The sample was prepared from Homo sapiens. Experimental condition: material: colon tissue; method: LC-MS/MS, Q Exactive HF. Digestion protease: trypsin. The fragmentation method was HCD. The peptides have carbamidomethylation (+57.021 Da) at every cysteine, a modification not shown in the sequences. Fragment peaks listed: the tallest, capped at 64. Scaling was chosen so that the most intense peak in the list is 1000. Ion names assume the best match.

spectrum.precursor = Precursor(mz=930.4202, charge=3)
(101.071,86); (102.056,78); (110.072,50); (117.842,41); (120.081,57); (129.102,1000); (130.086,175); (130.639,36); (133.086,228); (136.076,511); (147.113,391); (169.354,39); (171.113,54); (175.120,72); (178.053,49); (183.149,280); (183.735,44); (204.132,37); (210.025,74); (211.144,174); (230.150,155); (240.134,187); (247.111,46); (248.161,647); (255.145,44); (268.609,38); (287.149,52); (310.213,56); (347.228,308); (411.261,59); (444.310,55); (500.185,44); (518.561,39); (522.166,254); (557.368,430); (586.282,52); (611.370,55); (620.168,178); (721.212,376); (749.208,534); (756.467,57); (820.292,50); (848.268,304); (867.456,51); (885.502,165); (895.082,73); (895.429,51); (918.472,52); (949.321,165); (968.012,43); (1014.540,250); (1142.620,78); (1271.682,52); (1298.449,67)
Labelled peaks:
147.113 y1+
248.161 y2+
347.228 y3+
557.368 y5+
756.467 y7+
885.502 y8+
1014.540 y9+
1142.620 y10+
1271.682 y11+
867.456 y15++
129.102 y1-H2O+
130.086 y1-NH3+
230.150 y2-H2O+
310.213 int PIV
411.261 int PIVT
101.071 Imm-Q
102.056 Imm-E
136.076 Imm-Y
Potential peptides:
1. [Acetyl]-CDYMDEVTYGELEKEEAQPIVTK, high, 90%
Mass error: -2.6 ppm; Explained intensity: 53%; Bond coverage: 10 of 22; Protein: Heterogeneous nuclear ribonucleoprotein U-like protein 2 (HNRNPUL2, Q1KMD3); Species: Homo sapiens; Measured neutral mass: 2788.239 Da